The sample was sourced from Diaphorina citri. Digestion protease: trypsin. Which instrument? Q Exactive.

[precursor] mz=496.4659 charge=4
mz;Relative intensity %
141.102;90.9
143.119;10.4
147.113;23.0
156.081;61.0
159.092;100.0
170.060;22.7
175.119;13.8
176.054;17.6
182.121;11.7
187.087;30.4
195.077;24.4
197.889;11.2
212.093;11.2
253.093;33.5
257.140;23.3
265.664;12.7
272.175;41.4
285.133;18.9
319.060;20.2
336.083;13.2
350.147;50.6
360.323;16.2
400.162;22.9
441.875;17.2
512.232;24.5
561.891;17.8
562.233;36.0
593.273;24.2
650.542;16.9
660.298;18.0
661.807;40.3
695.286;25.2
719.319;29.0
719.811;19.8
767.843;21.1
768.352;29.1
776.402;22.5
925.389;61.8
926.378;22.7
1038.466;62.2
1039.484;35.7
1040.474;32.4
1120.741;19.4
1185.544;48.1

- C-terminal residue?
  Lysine (K)

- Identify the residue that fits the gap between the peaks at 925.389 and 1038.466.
  Observed 113.077, residue mass 113.084, matched to leucine or isoleucine (L/I).

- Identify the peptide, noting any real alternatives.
  * IWC[+45.9877]PDHFLC[+45.9877]VRPQC[+45.9877]K | 0.99

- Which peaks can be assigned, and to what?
  147.11  y1
159.09  imm W
253.09  DH internal
257.14  HF-CO internal
272.18  a2
285.13  HF internal
336.08  WC[+45.9877] internal
350.15  PDH internal
400.16  DHF internal
512.23  y12 3+
561.89  y13 3+
593.27  y9 2+
660.30  y5-NH3
661.81  y10 2+
719.32  y11 2+
767.84  y12 2+
776.40  y6
925.39  y7
926.38  y14-H2O 2+
1038.47  y8
1185.54  y9

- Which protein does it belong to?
  PDZ and LIM domain protein Zasp-like (LOC103515161, A0A3Q0J5H7), residues 895 to 909.